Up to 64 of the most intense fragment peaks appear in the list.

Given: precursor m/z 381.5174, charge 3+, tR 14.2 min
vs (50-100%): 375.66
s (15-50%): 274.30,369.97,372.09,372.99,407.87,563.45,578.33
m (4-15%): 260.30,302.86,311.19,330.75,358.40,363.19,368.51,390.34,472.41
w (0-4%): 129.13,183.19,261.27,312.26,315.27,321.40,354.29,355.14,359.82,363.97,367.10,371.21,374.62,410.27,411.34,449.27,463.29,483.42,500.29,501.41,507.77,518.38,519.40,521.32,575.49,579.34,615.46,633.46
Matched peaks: 390.34 is y3 +SQR; 521.32 is y4 +M; 578.33 is y5 +G; 358.40 is y6(2+) +H; 407.87 is y7(2+) +V; 472.41 is y8(2+) +E; 311.19 is b3-H2O; 410.27 is b4-H2O; 274.30 is b5-H2O(2+); 375.66 is parent-H2O(3+); 579.34 is y5 isotope
Proposed sequence: QAEVHGMSQR
Conf.: very high, 99%
Calculated monoisotopic mass: 1141.5298 Da; Mass error: +0.5 ppm; Share of listed intensity explained: 53%; Backbone bonds with an ion: 6 of 9; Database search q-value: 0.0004; Observed mass: 1141.530 Da; Residues whose order the peaks leave open: Q1-A2, S8-R10

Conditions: Sample: Bacteroides thetaiotaomicron. The sample: strain: 3731. The digestion used trypsin. The spectra come from LTQ Orbitrap Classic, and fragmentation was by CID. Low-resolution MS/MS; allow 0.5 m/z on fragment masses.